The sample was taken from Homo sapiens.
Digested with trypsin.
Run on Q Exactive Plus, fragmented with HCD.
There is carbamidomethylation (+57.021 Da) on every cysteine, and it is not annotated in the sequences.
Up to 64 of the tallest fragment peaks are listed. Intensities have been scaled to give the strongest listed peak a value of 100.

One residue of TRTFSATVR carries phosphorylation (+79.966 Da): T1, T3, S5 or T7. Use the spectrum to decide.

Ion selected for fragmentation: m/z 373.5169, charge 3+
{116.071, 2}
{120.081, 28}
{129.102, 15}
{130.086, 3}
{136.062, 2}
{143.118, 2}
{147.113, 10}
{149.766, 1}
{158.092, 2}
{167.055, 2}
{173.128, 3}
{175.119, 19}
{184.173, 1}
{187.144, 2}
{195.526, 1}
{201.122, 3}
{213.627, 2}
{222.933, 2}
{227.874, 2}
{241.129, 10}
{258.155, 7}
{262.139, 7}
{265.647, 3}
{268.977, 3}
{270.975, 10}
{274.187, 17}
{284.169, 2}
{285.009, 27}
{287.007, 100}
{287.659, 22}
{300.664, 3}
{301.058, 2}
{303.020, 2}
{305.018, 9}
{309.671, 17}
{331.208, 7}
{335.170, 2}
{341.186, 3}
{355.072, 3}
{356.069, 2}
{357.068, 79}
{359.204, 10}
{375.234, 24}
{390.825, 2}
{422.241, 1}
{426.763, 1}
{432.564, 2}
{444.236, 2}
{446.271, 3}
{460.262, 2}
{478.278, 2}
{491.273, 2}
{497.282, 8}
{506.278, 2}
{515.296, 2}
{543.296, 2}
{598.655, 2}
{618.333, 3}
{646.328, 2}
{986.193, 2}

Ion evidence (b3 at 359.204 and b4 at 506.278) fits S5, not T3. Supporting ion data: y3 at 375.234 and y4 at 446.271. Fit: S5, not T7. Checked against b3 at 359.204 and b4 at 506.278: S5 fits, no fit for T1. The answer is S5, corresponding to TRTFS[Phospho]ATVR.

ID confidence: 0.99
Fragment annotation:
mz,ion
120.081,imm(F)
375.234,y3
175.119,y1
274.187,y2
359.204,b3
241.129,b2-NH3
258.155,b2
331.208,a3
446.271,y4
158.092,y1-NH3
515.296,y5-H3PO4
646.328,b6-H3PO4
460.262,y8-H3PO4++
478.278,a4
506.278,b4